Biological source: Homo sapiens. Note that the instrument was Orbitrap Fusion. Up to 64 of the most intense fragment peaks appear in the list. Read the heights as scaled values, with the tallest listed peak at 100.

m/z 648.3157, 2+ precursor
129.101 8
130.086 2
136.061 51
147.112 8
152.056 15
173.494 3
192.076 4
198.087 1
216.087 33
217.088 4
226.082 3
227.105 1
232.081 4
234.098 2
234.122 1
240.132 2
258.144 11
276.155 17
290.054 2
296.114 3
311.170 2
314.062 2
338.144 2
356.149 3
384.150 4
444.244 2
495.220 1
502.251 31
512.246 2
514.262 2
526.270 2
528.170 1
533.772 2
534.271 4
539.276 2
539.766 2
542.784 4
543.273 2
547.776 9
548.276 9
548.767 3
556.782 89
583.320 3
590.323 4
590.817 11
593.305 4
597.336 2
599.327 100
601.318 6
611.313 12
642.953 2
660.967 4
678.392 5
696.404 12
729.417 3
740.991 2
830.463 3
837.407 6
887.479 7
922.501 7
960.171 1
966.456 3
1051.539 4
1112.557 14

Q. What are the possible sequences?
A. IS[Phospho]QGTKVPEEK - 99%

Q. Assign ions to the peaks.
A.
129.101  y(1)-18
130.086  y(1)-17
147.112  y(1)
258.144  y(2)-18
276.155  y(2)
311.170  b(3)-98
356.149  internal-PEE
444.244  y(8)^2+
502.251  y(4)
526.270  b(10)-98^2+
542.784  y(10)-98^2+
597.336  b(6)-98
599.327  precursor-98^2+
601.318  y(5)
696.404  b(7)-98
729.417  y(6)
830.463  y(7)
887.479  y(8)
922.501  b(9)-98
1051.539  b(10)-98

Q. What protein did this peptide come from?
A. Protein kinase C beta type (PRKCB, P05771), residues 310 to 320.

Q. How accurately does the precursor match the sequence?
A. The computed m/z is 648.3158; the error is therefore -0.1 ppm.